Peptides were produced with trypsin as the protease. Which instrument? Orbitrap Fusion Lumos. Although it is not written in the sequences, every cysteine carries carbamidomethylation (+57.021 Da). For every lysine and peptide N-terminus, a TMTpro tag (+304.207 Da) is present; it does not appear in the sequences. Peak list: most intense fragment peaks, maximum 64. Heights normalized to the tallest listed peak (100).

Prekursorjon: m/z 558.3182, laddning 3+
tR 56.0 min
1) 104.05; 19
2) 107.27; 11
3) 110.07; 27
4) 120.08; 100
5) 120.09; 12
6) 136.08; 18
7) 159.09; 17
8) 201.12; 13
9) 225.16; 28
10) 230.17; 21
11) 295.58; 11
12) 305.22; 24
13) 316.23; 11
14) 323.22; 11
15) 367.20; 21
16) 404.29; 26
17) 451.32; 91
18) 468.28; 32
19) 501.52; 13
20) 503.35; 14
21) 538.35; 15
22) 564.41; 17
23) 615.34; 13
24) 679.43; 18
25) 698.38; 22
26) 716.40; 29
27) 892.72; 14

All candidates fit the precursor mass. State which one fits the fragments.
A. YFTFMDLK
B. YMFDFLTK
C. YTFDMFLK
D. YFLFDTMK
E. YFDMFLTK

YFTFMDLK, choice A.

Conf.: 99%
Marked peaks: Imm-M 104.05, Imm-F 120.08, Imm-Y 136.08, intact tag 305.22, y1 451.32, b1 468.28, y2 564.41, b2 615.34, y3 679.43, b3-H2O 698.38, b3 716.40